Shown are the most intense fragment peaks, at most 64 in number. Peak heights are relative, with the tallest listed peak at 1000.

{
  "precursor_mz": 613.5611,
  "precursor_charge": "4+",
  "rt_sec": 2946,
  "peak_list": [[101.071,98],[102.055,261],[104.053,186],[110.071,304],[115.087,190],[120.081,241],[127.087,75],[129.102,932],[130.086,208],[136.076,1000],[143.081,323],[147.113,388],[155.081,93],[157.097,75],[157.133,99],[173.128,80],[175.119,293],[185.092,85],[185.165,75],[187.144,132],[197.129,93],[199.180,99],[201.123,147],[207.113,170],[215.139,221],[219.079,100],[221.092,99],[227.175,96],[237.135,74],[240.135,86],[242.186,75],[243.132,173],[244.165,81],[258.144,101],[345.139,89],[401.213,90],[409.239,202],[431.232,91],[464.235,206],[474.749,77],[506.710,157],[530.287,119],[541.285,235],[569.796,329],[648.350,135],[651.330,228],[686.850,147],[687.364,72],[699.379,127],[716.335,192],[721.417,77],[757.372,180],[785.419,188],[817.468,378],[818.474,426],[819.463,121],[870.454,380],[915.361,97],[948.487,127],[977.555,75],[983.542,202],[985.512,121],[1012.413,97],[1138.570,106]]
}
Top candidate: KIHVYGYSMAYGPAQHAISTEK (almost certain)
Modifications: none
Formula: C111H167N29O32S
Error: +4.1 ppm
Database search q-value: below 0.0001
Taxon: Homo sapiens
Neutral mass: 2450.215 Da
Residues the ladder does not order: K1-I2, V4-Y7, P13-Q15, A17-I18, S19-E21
Peak annotations:
mz,ion
101.071,imm Q
102.055,imm E
104.053,imm M
110.071,imm H
127.087,b(3)^3+
129.102,y(1)-H2O
130.086,y(1)-NH3
136.076,imm Y
147.113,y(1)
242.186,b(2)
258.144,y(2)-H2O
431.232,b(7)^2+
464.235,y(4)
474.749,b(8)^2+
541.285,y(10)^2+
569.796,y(11)^2+
648.350,y(6)
651.330,y(12)^2+
686.850,y(13)^2+
785.419,y(7)
948.487,b(8)
1138.570,y(11)

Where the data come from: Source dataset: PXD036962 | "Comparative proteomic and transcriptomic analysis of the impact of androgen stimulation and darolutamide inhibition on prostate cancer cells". The sample analysed here came from Homo sapiens. VCaP cells lysed in 5% SDS, trypsin digestion (S-trap), high-pH reverse phase fractionation into 6 fractions, 2 h nanoLC-MS/MS on Q Exactive Plus, label-free quantification with MaxQuant. Digested with trypsin. Instrument: Q Exactive Plus; fragmentation: HCD.